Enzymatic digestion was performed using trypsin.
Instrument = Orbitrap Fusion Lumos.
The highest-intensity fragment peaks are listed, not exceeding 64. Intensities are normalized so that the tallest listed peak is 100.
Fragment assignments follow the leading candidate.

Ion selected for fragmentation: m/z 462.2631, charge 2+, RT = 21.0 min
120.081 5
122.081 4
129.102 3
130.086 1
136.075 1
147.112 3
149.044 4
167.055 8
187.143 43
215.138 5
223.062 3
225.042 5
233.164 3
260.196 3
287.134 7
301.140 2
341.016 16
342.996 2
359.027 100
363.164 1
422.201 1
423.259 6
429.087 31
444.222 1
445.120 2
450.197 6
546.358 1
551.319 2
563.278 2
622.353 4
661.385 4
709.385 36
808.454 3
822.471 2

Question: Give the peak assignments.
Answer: 147.112 y1, 260.196 y2, 423.259 y3, 551.319 y4, 622.353 y5, 709.385 y6, 822.471 y7, 215.138 b2, 129.102 y1-18, 130.086 y1-17, 187.143 a2, 287.134 internal SAQ, 363.164 internal AQY, 450.197 internal SAQY, 136.075 imm(Y)

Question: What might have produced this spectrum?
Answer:
#1 TLSAQYLK 0.99